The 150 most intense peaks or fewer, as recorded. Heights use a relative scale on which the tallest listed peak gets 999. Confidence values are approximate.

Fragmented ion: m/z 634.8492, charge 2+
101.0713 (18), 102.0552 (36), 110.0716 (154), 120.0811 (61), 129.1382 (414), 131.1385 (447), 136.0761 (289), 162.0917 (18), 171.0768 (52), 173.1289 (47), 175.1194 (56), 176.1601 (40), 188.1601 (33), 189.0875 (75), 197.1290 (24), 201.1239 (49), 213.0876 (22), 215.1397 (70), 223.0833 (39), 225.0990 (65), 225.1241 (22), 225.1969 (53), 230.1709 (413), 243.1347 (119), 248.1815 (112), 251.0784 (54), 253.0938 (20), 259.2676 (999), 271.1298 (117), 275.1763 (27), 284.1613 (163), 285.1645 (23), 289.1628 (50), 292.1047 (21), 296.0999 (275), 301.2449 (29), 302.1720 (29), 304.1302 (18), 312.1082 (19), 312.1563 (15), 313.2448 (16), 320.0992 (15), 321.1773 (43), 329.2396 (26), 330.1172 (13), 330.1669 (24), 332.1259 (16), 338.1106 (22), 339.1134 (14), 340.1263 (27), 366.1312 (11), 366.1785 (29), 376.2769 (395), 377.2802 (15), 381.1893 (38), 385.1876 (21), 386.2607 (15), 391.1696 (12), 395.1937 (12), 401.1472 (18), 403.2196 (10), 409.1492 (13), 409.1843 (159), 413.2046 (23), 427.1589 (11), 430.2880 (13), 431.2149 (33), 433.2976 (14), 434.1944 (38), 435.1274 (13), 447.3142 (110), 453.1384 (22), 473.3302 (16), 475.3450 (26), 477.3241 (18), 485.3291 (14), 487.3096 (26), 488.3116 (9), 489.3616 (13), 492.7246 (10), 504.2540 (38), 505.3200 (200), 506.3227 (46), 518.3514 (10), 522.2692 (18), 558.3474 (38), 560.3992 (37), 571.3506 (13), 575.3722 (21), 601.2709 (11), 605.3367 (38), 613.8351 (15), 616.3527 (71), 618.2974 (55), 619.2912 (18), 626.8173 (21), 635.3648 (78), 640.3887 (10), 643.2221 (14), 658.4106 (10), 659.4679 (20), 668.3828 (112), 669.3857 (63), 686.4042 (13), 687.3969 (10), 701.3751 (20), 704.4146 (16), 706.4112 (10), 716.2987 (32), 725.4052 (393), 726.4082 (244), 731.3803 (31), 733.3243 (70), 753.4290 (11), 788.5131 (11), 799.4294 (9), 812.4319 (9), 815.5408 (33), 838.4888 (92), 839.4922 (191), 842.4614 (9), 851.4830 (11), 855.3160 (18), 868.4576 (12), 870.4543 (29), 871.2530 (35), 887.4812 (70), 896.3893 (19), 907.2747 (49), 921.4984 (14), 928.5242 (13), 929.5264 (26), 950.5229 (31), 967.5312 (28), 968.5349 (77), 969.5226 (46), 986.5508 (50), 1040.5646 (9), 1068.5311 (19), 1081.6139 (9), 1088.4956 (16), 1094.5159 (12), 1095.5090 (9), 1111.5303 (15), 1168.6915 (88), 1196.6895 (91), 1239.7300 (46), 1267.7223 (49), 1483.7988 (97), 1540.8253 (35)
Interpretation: TSLELGYEK[+229.1629], very high
Species: Bacillus subtilis | Precursor neutral mass: 1267.684 Da | Stretches of unproven order: T1-S2
Fragment matches: 131.1385 [reporter]; 129.1382 [reporter]; 230.1709 [intact tag]; 376.2769 [y1]; 725.4052 [y4]; 136.0761 [imm Y]; 726.4082 [y4 isotope]; 505.3200 [y2]; 284.1613 [b3-H2O]; 668.3828 [y3]; 838.4888 [y5]; 189.0875 [b2]; 669.3857 [y3 isotope]; 171.0768 [b2-H2O]; 506.3227 [y2 isotope]; 102.0552 [imm E]; 431.2149 [b4]; 302.1720 [b3]; 967.5312 [y6]; 487.3096 [y2-H2O]; 330.1669 [internal-SLE]; 285.1645 [b3-H2O isotope]; 413.2046 [b4-H2O]; 312.1563 [internal-SLE-H2O]; 377.2802 [y1 isotope]; 403.2196 [a4]; 488.3116 [y2-H2O isotope]

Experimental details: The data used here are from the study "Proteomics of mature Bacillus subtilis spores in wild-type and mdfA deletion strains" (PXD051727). Origin (species): Bacillus subtilis PY79. Experimental condition: strain: PY79; material: mature spores; extract: high pH reversed-phase peptide fraction; fraction: 1. Proteins were proteolysed with trypsin. Data acquired on Orbitrap Fusion.